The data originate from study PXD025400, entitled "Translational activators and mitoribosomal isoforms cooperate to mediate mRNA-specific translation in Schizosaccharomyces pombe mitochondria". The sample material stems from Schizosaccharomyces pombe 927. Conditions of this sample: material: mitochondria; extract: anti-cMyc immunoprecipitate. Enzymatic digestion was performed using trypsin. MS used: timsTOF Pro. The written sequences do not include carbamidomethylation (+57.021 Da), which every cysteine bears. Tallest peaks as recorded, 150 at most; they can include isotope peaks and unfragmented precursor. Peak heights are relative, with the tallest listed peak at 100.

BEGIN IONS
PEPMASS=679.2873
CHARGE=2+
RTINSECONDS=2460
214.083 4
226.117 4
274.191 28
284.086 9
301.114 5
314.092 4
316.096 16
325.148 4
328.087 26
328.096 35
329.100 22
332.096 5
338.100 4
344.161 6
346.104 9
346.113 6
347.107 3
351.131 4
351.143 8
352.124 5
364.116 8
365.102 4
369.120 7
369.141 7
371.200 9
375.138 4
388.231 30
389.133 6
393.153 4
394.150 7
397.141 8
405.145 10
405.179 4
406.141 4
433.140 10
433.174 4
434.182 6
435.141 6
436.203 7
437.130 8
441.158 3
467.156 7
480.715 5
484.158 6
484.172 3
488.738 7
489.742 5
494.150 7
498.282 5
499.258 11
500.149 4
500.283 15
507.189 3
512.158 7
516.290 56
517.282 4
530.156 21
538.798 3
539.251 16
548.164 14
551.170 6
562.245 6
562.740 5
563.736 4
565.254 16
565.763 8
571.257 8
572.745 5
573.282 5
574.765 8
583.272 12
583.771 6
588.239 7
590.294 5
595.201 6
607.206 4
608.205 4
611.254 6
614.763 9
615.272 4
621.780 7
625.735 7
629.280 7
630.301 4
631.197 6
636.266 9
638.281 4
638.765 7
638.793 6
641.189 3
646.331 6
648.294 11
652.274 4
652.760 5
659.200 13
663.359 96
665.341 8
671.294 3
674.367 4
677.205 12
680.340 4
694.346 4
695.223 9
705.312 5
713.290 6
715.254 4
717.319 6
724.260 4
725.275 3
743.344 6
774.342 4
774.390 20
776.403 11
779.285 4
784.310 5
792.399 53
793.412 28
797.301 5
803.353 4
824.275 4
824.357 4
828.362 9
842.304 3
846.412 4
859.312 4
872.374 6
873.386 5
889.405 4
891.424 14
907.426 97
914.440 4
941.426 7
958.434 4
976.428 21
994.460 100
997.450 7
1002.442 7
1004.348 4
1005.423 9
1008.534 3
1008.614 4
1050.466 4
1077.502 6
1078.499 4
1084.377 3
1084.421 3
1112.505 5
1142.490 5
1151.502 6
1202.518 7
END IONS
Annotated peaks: y2 +VR at 274.191; y3 +N at 388.231; y4 +Q at 516.290; y5 +F at 663.359; y6 +E at 792.399; y7 +D at 907.426; y8 +S at 994.460; y9(2+) +M[+15.9949] at 571.257; y10(2+) +S at 614.763; b3 +ESM[+15.9949] at 364.116; b6 +SDE at 695.223; b7 +F at 842.304; b9 +QN at 1084.377; y3-17 at 371.200; y4-18 at 498.282; y4-17 at 499.258; y5-17 at 646.331; y6-18 at 774.390; y7-18 at 889.405; y8-18(2+) at 488.738; y9-64 at 1077.502; y9-64(2+) at 539.251; y9-18(2+) at 562.245; b3-18 at 346.104; b4-18 at 433.140; b5-18 at 548.164; b6-18 at 677.205; b7-18 at 824.275; int(EFQ) at 405.179; b3-18 isotope at 347.107; y9-64 isotope at 1078.499
Shortlist: {"ESM[+15.9949]SDEFQNVR": 0.99}
Calculated mass: 1356.5616 Da | Explained intensity: 44% | Cleavages seen: 9 of 10 | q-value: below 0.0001 | Species: Schizosaccharomyces pombe | Order not fixed by the main ion series: V10-R11